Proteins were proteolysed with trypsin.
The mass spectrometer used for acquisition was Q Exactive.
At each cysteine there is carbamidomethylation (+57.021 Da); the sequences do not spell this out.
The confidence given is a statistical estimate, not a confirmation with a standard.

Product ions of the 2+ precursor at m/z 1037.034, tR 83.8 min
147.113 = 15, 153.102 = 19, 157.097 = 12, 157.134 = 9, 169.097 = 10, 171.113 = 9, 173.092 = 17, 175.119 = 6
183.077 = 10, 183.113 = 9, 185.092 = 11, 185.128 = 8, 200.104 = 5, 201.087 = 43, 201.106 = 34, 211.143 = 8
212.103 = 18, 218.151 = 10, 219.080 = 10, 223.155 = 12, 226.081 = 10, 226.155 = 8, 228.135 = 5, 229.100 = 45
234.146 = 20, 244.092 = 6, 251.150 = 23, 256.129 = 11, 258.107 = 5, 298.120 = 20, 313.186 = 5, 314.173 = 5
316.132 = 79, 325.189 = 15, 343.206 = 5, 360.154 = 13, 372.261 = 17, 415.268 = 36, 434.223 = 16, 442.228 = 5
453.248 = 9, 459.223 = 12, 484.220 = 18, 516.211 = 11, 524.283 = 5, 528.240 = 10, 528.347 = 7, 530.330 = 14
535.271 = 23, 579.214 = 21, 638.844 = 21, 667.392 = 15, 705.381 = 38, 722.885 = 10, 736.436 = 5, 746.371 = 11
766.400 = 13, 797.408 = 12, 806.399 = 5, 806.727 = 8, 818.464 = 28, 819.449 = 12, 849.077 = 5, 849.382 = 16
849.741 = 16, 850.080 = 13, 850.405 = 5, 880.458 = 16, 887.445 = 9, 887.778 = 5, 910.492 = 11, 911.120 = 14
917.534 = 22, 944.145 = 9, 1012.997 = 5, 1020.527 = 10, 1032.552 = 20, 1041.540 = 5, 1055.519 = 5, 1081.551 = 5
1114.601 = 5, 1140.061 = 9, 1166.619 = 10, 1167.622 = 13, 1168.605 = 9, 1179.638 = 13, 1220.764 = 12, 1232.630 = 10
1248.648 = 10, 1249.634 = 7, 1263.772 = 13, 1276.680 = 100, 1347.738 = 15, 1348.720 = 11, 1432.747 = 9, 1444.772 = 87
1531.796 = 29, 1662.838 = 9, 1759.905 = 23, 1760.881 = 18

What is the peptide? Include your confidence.
EAIPMSPAPFDVLGLTAESK - almost certain, 99%

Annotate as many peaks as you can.
y12+ 1276.680; y14+ 1444.772; int(PMS) 316.132; b2+ 201.087; y7+ 705.381; y15+ 1531.796; y8+ 818.464; y17+ 1759.905; y5+ 535.271; y9+ 917.534; y12++ 638.844; y10+ 1032.552; int(PMS-H2O) 298.120; y2+ 234.146; int(PMSPA) 484.220; a2+ 173.092; y4+ 434.223; y17++ 880.458; y13+ 1347.738; y1+ 147.113; y11+ 1179.638; y15++ 766.400; int(PFD) 360.154; int(PFDV) 459.223; int(SPA) 256.129; b2-H2O+ 183.077; y14++ 722.885; y16+ 1662.838; b3+ 314.173

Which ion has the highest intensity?
It is y12+ at m/z 1276.680: the last 12 residues (PFDVLGLTAESK), charge 1+.